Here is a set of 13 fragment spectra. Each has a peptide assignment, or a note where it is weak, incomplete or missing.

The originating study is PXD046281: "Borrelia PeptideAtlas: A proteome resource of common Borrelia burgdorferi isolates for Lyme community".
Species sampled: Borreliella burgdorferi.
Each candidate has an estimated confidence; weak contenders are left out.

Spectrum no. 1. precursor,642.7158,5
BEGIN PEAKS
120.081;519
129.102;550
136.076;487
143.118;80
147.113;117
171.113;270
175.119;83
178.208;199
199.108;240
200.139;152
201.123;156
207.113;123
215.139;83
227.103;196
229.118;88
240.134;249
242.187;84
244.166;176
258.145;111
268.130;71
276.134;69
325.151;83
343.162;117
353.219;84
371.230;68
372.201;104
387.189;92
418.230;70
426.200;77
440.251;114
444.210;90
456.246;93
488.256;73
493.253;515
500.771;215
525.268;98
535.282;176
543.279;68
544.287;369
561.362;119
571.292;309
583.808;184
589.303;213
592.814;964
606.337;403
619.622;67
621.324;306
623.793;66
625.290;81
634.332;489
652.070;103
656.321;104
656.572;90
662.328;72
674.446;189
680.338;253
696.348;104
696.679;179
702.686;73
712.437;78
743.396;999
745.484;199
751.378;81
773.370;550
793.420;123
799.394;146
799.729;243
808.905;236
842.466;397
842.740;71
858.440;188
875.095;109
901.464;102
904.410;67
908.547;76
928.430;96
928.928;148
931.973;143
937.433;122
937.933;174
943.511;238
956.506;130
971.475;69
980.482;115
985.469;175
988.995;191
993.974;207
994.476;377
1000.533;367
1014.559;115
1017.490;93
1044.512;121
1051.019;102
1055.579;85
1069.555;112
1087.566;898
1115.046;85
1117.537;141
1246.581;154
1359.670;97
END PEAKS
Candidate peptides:
  (-18.01)-EKISM(+15.99)PEGSFQNFVEKIESEKPEESSPK via the M+1 peak (98%)
Theoretical neutral mass: 3207.5282 Da
Peak assignments:
immonium F 120.08
y1-18 129.10
y1 147.11
b2 240.13
y2 244.17
b3 353.22
EKI internal 371.23
y7^2+ 387.19
y4 418.23
b4 440.25
y11^2+ 623.79
y12^2+ 680.34
y19^3+ 751.38
y7 773.37
y21^3+ 799.39
y21^3+ iso1 799.73
y14^2+ 808.91
y15^2+ 858.44
y8 901.46
y16^2+ 931.97
y17-17^2+ 980.48
y17^2+ 989.00
y18-17^2+ 1044.51
y10 1117.54
y11 1246.58
y12 1359.67

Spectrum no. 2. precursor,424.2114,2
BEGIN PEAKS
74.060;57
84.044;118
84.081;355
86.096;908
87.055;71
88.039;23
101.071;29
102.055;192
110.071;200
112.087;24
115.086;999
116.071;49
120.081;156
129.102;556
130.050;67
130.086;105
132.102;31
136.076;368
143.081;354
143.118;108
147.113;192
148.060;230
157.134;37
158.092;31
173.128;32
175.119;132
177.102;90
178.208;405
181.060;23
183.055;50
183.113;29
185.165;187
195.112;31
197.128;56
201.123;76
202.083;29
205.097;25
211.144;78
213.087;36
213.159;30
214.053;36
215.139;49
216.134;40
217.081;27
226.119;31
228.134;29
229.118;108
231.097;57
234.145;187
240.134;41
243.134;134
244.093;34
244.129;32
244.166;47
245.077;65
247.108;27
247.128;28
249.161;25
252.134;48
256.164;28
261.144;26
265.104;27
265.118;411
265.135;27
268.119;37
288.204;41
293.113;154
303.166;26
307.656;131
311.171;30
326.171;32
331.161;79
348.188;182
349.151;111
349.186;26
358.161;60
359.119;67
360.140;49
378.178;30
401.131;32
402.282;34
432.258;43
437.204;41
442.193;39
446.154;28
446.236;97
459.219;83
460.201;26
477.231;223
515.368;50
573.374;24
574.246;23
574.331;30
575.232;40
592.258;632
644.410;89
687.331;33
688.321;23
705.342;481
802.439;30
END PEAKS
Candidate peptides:
  (+42.01)-VLDENSK via the M+1 peak (90%)
Theoretical neutral mass: 845.4131 Da
Peak assignments:
immonium E-18 84.04
immonium K-17 84.08
immonium L/I 86.10
immonium N 87.06
immonium D 88.04
immonium E 102.06
y1-18 129.10
y1-17 130.09
y1 147.11
y2-18 216.13
y2 234.15
y3-17 331.16
y3 348.19
y3 iso1 349.19
LDE internal 358.16
DEN internal 359.12
DENS internal 446.15
y4-18 459.22
y4-17 460.20
y4 477.23
y5-18 574.25
y5-17 575.23
y5 592.26
y6-18 687.33
y6-17 688.32
y6 705.34

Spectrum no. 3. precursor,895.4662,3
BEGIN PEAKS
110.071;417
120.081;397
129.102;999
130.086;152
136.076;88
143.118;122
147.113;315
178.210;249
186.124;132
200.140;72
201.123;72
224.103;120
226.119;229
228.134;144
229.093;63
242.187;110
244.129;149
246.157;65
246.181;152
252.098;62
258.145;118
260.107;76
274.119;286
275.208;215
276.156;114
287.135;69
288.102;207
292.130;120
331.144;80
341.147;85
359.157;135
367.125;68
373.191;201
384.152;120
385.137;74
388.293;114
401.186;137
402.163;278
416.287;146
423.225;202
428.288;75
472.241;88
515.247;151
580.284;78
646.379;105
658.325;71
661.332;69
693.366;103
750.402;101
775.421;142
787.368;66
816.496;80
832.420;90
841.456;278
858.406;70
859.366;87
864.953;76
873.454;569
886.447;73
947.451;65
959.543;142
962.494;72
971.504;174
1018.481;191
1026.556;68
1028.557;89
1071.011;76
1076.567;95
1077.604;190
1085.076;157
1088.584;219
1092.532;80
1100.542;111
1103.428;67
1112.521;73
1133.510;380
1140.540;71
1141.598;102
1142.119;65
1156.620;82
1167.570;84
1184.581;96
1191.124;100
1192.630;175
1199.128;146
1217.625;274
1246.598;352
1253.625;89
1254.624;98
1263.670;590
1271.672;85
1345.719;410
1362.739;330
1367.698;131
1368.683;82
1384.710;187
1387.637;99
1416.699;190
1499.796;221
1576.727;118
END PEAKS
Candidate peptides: unknown

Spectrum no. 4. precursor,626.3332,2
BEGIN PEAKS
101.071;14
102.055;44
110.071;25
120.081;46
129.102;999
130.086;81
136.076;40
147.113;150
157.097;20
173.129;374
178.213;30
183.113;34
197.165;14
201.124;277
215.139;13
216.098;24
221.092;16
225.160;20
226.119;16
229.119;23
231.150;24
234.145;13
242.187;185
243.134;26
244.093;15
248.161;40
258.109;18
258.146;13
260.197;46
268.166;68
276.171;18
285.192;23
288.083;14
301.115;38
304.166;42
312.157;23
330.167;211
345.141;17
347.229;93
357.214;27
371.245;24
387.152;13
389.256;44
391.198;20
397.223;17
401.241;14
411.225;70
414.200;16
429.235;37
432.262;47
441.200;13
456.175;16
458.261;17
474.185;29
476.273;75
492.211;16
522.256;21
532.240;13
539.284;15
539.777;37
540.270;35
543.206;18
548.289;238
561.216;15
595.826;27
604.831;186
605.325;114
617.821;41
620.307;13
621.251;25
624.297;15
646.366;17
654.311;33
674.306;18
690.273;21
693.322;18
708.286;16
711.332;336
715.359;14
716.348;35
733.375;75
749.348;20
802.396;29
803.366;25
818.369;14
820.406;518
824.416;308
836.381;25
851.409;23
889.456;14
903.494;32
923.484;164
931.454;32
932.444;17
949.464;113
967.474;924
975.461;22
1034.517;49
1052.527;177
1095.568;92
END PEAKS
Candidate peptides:
  (+42.01)-LKFSQEESLK via the M+1 peak (90%)
Theoretical neutral mass: 1249.6554 Da
Peak assignments:
immonium Q 101.07
immonium E 102.06
immonium F 120.08
y1-18 129.10
y1-17 130.09
y1 147.11
y2-18 242.19
y2 260.20
ESL-18 internal 312.16
ESL internal 330.17
SQE internal 345.14
y3 347.23
QEE internal 387.15
y4-18 458.26
SQEE internal 474.19
y4 476.27
FSQE internal 492.21
y9-18^2+ 539.28
y9-17^2+ 539.78
y9-17^2+ iso1 540.27
y9^2+ 548.29
y6-18 715.36
y6-17 716.35
y6 733.38
y7-18 802.40
y7 820.41
y8-18 949.46
y8 967.47
y9 1095.57

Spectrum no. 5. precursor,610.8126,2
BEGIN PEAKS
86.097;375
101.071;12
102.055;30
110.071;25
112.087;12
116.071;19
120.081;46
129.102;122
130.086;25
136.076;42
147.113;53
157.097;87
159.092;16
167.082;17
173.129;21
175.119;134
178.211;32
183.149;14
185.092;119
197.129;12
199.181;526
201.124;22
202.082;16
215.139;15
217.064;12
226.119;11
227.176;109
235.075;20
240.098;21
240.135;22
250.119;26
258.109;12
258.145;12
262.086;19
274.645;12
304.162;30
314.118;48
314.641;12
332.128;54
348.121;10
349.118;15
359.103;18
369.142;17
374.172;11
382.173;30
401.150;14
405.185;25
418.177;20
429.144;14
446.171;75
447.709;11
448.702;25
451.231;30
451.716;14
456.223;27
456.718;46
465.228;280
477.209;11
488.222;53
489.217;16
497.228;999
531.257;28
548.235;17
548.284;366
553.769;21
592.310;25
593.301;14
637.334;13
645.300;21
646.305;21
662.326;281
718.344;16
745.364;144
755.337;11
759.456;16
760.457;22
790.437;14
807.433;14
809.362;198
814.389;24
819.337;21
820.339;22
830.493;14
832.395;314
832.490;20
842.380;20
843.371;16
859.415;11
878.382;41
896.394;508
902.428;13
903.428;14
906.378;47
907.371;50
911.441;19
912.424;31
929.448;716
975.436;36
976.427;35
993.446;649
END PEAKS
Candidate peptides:
  LLPSM(+15.99)NPFER via the M+1 peak (99%)
Theoretical neutral mass: 1218.6067 Da
Peak assignments:
immonium L/I 86.10
immonium E 102.06
immonium R-17 112.09
immonium F 120.08
PS-28 internal 157.10
PS-18 internal 167.08
y1 175.12
PS internal 185.09
a2 199.18
SM(+15.99)-18 internal 217.06
b2 227.18
SM(+15.99) internal 235.08
M(+15.99)N internal 262.09
y2 304.16
PSM(+15.99)-18 internal 314.12
PSM(+15.99) internal 332.13
SM(+15.99)N internal 349.12
PFE internal 374.17
y6^2+ 405.19
PSM(+15.99)N internal 446.17
y7^2+ 448.70
y3 451.23
y8-64^2+ 465.23
y8-18^2+ 488.22
y8^2+ 497.23
y4-17 531.26
y4 548.28
y9^2+ 553.77
y5-17 645.30
y5-17 iso1 646.31
y5 662.33
y6-64 745.36
y6 809.36
y7-64 832.40
y7-18 878.38
y7 896.39
y8-64 929.45
y8-18 975.44
y8-17 976.43
y8 993.45

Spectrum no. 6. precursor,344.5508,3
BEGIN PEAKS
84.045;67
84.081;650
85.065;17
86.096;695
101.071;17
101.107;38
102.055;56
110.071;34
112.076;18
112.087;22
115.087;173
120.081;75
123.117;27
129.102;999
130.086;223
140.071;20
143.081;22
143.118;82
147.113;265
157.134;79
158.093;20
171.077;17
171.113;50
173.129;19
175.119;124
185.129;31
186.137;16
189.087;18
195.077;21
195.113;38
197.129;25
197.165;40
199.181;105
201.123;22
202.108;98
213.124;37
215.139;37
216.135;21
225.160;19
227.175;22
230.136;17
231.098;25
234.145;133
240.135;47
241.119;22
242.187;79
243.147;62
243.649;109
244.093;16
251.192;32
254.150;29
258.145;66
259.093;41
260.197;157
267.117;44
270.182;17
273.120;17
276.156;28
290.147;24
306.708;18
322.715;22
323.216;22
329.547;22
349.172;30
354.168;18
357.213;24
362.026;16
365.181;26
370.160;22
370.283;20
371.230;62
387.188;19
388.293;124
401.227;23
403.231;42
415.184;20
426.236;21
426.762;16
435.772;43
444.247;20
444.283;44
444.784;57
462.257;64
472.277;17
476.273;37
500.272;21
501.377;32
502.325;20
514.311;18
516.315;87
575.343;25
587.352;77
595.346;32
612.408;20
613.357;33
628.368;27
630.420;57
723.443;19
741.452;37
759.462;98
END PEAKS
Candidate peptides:
  (+42.01)-VKEEIKLK via the M+3 peak (90%)
Theoretical neutral mass: 1027.6277 Da
Peak assignments:
immonium E-18 84.05
immonium K-17 84.08
immonium L/I 86.10
immonium K 101.11
immonium E 102.06
y1-18 129.10
y1-17 130.09
y1 147.11
y3-17^2+ 186.14
a2 242.19
y4^2+ 251.19
y2 260.20
b2 270.18
y5-18^2+ 306.71
y3-18 370.28
a3 371.23
KEE internal 387.19
y3 388.29
y7-17^2+ 435.77
y7^2+ 444.28
y7^2+ iso1 444.78
KEEI internal 500.27
y4 501.38
y5-18 612.41
y5 630.42
y6-18 741.45
y6 759.46

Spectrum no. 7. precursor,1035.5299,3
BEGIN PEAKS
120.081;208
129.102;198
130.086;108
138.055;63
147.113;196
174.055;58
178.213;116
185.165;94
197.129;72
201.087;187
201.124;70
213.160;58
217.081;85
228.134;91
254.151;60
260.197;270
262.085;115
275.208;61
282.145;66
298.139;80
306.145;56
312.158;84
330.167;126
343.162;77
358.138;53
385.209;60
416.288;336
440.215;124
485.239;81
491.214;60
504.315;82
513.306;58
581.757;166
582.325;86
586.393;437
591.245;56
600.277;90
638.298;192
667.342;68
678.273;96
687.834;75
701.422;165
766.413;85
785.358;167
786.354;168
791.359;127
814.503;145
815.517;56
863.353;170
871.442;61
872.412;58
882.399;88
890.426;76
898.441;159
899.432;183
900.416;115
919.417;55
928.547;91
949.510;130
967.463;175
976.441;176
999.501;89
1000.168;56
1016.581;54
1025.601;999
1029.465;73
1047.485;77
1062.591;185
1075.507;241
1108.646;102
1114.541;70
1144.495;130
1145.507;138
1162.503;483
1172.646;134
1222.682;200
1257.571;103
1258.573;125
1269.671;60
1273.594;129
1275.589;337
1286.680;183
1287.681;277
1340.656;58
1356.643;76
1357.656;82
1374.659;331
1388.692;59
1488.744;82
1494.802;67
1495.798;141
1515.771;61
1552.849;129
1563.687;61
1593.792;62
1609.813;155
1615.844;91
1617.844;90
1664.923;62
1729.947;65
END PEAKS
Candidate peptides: no peptide assigned

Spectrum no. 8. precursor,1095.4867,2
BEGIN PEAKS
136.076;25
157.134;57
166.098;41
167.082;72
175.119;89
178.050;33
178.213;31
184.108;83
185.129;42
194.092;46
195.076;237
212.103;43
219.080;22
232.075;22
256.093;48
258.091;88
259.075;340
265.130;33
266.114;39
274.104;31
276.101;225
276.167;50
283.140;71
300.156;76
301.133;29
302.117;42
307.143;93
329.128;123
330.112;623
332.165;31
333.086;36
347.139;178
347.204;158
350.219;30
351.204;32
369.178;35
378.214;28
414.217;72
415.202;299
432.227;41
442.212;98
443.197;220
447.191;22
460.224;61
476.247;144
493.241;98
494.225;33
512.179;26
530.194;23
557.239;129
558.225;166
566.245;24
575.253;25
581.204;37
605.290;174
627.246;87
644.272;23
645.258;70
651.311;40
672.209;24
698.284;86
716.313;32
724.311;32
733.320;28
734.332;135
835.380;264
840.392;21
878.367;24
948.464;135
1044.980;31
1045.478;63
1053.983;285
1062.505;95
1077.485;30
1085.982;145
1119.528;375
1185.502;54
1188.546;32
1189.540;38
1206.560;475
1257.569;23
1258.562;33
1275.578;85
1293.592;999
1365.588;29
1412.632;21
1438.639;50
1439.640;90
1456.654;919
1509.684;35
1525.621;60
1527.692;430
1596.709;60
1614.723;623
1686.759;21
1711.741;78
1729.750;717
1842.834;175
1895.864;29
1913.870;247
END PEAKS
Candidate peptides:
  QM(+15.99)AIDSAYSSGNLTEEEATR via the M+1 peak (99%)
Theoretical neutral mass: 2187.9590 Da
Peak assignments:
immonium Y 136.08
AI-28 internal 157.13
y1 175.12
AI internal 185.13
b2-64 212.10
M(+15.99)A internal 219.08
DSA-18 internal 256.09
b2-18 258.09
b2-17 259.08
DSA internal 274.10
b2 276.10
y2 276.17
b3-64 283.14
AID internal 300.16
b3-18 329.13
b3-17 330.11
M(+15.99)AI internal 332.17
b3 347.14
y3 347.20
a4 432.23
b4-18 442.21
b4-17 443.20
M(+15.99)AID internal 447.19
b4 460.22
y4 476.25
b5-18 557.24
b5-17 558.23
b5 575.25
y5 605.29
b6-18 644.27
b6-17 645.26
b7 733.32
y6 734.33
y7 835.38
b8-18 878.37
y8 948.46
y9-17 1045.48
y9 1062.51
precursor-18^2+ 1085.98
y10 1119.53
y11-18 1188.55
y11-17 1189.54
y11 1206.56
y12-18 1275.58
y12 1293.59
y13-17 1439.64
y13 1456.65
y14-18 1509.68
y14 1527.69
y15-18 1596.71
y15 1614.72
y16-18 1711.74
y16 1729.75

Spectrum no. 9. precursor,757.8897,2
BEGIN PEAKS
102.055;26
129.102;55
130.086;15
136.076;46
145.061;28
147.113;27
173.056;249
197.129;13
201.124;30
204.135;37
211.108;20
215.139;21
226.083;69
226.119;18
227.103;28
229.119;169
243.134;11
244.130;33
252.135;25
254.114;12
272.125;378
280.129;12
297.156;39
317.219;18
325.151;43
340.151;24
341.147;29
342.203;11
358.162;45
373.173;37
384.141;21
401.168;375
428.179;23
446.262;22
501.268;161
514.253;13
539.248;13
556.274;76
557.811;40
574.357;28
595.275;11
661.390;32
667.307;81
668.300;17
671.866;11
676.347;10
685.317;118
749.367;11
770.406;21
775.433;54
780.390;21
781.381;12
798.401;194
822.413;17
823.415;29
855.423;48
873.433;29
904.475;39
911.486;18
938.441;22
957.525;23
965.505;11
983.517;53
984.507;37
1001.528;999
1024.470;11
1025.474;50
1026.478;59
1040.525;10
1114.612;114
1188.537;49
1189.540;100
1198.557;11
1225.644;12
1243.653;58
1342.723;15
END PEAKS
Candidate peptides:
  (+42.01)-EVEIPENSKEIGK via the M+1 peak (99%)
Theoretical neutral mass: 1512.7672 Da
Peak assignments:
immonium E 102.06
y1-18 129.10
y1-17 130.09
y1 147.11
y2 204.14
a2 243.13
y3 317.22
PEN internal 341.15
VEI internal 342.20
PENS internal 428.18
y4 446.26
y9^2+ 501.27
PENSK internal 556.27
y10^2+ 557.81
y5 574.36
y6 661.39
y12^2+ 671.87
PENSKE internal 685.32
y7 775.43
y8 904.48
y9-18 983.52
y9-17 984.51
y9 1001.53
y10 1114.61
y11-18 1225.64
y11 1243.65
y12 1342.72

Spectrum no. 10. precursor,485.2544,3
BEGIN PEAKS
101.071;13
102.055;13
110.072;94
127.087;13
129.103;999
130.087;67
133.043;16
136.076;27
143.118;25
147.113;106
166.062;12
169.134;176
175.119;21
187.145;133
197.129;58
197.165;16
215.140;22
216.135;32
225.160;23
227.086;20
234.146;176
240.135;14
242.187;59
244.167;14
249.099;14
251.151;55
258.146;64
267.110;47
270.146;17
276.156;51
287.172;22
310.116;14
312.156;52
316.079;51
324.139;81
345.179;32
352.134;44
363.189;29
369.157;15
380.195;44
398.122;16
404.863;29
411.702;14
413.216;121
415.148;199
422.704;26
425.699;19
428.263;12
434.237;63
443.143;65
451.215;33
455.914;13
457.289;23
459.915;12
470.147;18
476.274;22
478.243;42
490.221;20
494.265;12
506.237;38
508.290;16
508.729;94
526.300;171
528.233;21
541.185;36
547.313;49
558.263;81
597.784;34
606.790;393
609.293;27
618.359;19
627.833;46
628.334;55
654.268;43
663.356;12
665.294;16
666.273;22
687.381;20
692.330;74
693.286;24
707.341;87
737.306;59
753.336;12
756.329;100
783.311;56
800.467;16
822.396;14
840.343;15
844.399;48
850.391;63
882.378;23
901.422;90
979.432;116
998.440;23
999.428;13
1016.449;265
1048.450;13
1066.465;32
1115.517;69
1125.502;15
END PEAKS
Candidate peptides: no confident match

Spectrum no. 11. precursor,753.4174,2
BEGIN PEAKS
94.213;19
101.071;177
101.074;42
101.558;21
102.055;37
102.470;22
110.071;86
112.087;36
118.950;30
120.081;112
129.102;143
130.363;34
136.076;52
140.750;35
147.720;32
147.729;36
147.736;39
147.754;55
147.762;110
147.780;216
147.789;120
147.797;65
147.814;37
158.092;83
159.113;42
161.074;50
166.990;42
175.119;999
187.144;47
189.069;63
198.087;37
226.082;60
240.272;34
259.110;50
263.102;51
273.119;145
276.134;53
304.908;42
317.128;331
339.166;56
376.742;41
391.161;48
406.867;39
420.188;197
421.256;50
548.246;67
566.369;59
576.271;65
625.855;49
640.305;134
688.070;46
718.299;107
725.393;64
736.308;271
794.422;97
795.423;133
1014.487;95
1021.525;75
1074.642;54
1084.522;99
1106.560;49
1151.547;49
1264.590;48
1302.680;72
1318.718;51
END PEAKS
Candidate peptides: none found

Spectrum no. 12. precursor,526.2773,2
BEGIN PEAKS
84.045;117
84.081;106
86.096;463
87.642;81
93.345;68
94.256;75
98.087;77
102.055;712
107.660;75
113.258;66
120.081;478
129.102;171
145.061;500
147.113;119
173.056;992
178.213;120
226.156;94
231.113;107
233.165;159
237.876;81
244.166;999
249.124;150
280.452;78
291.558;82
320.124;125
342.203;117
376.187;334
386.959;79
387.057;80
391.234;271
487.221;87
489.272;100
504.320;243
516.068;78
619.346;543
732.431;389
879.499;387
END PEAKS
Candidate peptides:
  (+42.01)-EFLDLFPK via the M+1 peak (90%)
Theoretical neutral mass: 1049.5433 Da
Peak assignments:
immonium E-18 84.05
immonium K-17 84.08
immonium L/I 86.10
immonium E 102.06
immonium F 120.08
y1-18 129.10
y1 147.11
y2-18 226.16
y2 244.17
LDL internal 342.20
FLD internal 376.19
y3 391.23
FLDL internal 489.27
y4 504.32
y5 619.35
y6 732.43
y7 879.50

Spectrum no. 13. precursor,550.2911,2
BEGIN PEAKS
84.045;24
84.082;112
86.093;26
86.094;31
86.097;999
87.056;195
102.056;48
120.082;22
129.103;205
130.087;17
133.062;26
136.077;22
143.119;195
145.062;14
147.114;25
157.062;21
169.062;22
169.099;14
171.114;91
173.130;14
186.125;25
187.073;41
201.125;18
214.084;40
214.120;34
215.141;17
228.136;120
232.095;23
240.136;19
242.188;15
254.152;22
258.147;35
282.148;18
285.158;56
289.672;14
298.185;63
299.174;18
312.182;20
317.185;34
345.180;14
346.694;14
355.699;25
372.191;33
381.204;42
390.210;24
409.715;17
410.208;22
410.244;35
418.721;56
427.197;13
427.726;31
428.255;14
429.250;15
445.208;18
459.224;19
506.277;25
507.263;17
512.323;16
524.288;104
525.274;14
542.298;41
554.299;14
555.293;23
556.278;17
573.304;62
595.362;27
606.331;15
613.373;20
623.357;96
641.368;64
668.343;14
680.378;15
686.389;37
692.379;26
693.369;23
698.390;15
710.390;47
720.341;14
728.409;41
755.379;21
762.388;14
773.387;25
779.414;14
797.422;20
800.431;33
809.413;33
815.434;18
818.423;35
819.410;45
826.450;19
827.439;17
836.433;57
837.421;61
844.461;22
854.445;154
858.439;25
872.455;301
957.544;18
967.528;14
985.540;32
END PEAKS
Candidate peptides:
  (+42.01)-KELNRNGLN (90%)
Theoretical neutral mass: 1098.5782 Da
Peak assignments:
immonium E-18 84.05
immonium K-17 84.08
immonium L/I 86.10
immonium N 87.06
immonium E 102.06
y1 133.06
a1 143.12
b1 171.11
y2-18 228.14
b2-18 282.15
y3-18 285.16
b6-18^2+ 390.21
b7-18^2+ 418.72
b7^2+ 427.73
y5-17 556.28
y5 573.30
b6-18 779.41
b6 797.42
y7 800.43
a7 826.45
b7-18 836.43
b7-17 837.42
b7 854.45
b8 967.53